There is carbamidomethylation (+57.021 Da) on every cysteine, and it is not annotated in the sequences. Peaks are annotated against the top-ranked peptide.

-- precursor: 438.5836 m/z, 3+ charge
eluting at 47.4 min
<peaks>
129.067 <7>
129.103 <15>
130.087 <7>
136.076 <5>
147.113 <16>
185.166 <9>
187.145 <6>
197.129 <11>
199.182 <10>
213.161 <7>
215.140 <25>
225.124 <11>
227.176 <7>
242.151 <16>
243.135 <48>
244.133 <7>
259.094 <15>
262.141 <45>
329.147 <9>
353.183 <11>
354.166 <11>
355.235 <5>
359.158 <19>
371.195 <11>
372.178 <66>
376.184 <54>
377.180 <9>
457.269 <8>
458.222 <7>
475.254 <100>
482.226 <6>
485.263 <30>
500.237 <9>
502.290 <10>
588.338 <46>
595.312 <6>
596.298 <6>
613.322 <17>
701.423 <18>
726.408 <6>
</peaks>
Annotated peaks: 129.103 [y_1-18] | 130.087 [y_1-17] | 147.113 [y_1] | 185.166 [internal-IV-28] | 199.182 [internal-LI-28] | 213.161 [internal-IV] | 215.140 [a_2] | 225.124 [b_2-18] | 227.176 [internal-LI] | 242.151 [internal-LQ] | 243.135 [b_2] | 244.133 [y_2-18] | 259.094 [internal-EE] | 262.141 [y_2] | 329.147 [internal-VND] | 353.183 [internal-ELQ-18] | 354.166 [b_3-18] | 355.235 [internal-LQL] | 359.158 [y_3-17] | 371.195 [internal-ELQ] | 372.178 [b_3] | 376.184 [y_3] | 457.269 [a_4] | 458.222 [y_4-17] | 475.254 [y_4] | 485.263 [b_4] | 500.237 [internal-EELQ] | 588.338 [y_5] | 595.312 [b_5-18] | 596.298 [b_5-17] | 613.322 [b_5] | 701.423 [y_6] | 726.408 [b_6]
Candidates, best first: {"IEELQLIVNDK": "confident"}
Calculated mass: 1312.7238 Da | Precursor mass error: +3.9 ppm | Intensity explained: 92% | Bonds covered: 9 of 10 | Measured neutral mass: 1312.729 Da

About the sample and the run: Sample: Homo sapiens. The digestion used trypsin. Acquired with HCD fragmentation.